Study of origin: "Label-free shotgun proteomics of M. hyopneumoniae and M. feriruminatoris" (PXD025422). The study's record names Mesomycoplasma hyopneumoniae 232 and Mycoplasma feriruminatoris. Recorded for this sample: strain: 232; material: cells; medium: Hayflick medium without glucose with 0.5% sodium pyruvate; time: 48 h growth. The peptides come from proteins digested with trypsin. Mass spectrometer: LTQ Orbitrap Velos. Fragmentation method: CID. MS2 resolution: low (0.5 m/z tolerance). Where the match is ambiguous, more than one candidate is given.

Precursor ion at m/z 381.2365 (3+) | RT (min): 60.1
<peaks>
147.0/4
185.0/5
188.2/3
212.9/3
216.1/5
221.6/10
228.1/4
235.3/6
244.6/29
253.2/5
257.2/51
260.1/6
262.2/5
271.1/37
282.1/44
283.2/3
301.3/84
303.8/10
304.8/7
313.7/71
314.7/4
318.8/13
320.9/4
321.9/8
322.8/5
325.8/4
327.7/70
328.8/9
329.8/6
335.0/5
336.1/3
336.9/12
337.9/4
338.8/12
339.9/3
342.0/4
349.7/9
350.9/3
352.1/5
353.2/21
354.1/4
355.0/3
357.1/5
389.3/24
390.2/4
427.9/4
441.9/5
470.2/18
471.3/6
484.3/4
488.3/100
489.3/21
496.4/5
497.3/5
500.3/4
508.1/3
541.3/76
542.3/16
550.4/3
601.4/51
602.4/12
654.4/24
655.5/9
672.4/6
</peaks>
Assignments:
mz,ion
147.0,y1
228.1,b2
244.6,y4 2+
260.1,y2
271.1,b5 2+
301.3,y5 2+
318.8,b6-H2O 2+
327.7,b6 2+
336.9,y6 2+
357.1,b3
389.3,y3
390.2,y3 M+1
470.2,b4
488.3,y4
489.3,y4 M+1
541.3,b5
542.3,b5 M+1
601.4,y5
602.4,y5 M+1
654.4,b6
655.5,b6 M+1
672.4,y6
Shortlist:
  ARELALVELK, probability 99%
Mods: none | Molecular formula: C51H92N14O15 | Precursor mass error: +0.9 ppm | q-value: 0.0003 | Protein's organism: Mesomycoplasma hyopneumoniae | Order not shown by the fragments: A1-R2